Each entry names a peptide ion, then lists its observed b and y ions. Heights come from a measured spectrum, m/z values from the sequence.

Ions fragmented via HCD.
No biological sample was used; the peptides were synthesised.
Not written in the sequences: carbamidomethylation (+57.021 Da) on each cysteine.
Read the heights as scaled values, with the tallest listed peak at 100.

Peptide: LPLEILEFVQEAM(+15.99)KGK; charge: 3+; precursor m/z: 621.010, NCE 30
147.113, 3 [y1]
204.134, 10 [y2]
211.144, 49 [b2]
324.228, 8 [b3]
332.229, 8 [y3]
404.205, 13 [y7(2+)]
453.271, 54 [b4]
479.265, 8 [y4]
527.273, 10 [y9(2+)]
550.302, 23 [y5]
566.355, 23 [b5]
591.795, 13 [y10(2+)]
648.337, 31 [y11(2+)]
679.344, 46 [y6]
704.879, 44 [y12(2+)]
769.400, 100 [y13(2+)]
807.403, 56 [y7]
808.482, 28 [b7]
825.942, 100 [y14(2+)]
874.469, 72 [y15(2+)]
906.471, 18 [y8]
955.550, 33 [b8]
1053.540, 15 [y9]
1182.582, 13 [y10]
1295.666, 5 [y11]

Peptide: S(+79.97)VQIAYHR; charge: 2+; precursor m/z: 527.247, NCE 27
175.119, 14 [y1]
267.074, 4 [b2]
312.178, 15 [y2]
330.185, 3 [y5(2+)]
394.214, 31 [y6(2+)]
395.133, 18 [b3]
443.748, 9 [y7(2+)]
475.241, 35 [y3]
508.217, 3 [b4]
546.278, 92 [y4]
579.254, 1 [b5]
659.362, 100 [y5]
787.421, 37 [y6]
879.376, 1 [b7]
886.489, 2 [y7]

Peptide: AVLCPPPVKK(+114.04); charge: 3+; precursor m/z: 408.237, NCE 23
171.113, 26 [b2]
284.197, 7 [b3]
293.190, 2 [y4(2+)]
341.716, 14 [y5(2+)]
389.251, 9 [y2]
390.242, 100 [y6(2+)]
444.228, 16 [b4]
470.258, 21 [y7(2+)]
488.319, 9 [y3]
526.800, 5 [y8(2+)]
541.280, 12 [b5]
585.372, 41 [y4]
638.333, 4 [b6]
682.425, 20 [y5]
779.477, 70 [y6]

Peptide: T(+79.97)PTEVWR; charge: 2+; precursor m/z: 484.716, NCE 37
175.119, 52 [y1]
279.074, 2 [b2]
361.198, 67 [y2]
394.208, 6 [y6(2+)]
460.267, 100 [y3]
589.309, 69 [y4]
690.357, 44 [y5]
787.410, 29 [y6]